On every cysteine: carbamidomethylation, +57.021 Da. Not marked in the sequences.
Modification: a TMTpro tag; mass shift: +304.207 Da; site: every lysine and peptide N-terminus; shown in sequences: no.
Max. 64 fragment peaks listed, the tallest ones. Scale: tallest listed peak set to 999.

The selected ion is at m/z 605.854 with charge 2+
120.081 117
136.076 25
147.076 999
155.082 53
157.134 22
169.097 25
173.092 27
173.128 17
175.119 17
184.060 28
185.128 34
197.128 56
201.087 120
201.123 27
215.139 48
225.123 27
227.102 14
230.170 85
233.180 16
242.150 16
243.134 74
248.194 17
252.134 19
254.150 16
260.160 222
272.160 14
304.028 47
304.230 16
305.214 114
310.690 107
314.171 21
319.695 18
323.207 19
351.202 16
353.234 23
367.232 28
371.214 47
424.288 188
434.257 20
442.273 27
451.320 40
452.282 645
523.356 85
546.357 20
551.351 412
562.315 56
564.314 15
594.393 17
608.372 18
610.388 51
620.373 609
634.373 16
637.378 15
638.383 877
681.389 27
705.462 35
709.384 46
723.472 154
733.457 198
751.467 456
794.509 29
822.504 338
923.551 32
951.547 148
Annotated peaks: imm F 120.081; y1+ 147.076; int(LA-CO) 157.134; int(AE-CO) 173.092; int(SL-CO) 173.128; int(LA) 185.128; int(AE) 201.087; int(SL) 201.123; y2-H2O+ 242.150; y2-NH3+ 243.134; int(SLA-H2O) 254.150; y2+ 260.160; int(SLA) 272.160; tag ion 305.214; int(LAE) 314.171; a1+ 424.288; b1+ 452.282; a2+ 523.356; b2+ 551.351; a3+ 610.388; b3-H2O+ 620.373; b3+ 638.383; a4+ 723.472; b4-H2O+ 733.457; b4+ 751.467; a5+ 794.509; b5+ 822.504; a6+ 923.551; b6+ 951.547
Candidate sequences:
1. FVSLAELQ: 0.99
Formula: C50[13C]7H92N10[15N]2O16; Theoretical neutral mass: 1209.6930 Da; Matched intensity: 85%; Bonds covered: 7 of 7; Protein: Epoxide hydrolase 1 (Ephx1, P07687); Residues: 448-455; Species: Rattus norvegicus

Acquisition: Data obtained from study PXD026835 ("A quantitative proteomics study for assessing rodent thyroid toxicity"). This one is from Rattus norvegicus. Recorded for this sample: strain: Wistar (RjHan:WI), male; material: liver; fraction: 2. Digest: trypsin. Precursors were fragmented using HCD; instrument: Q Exactive HF.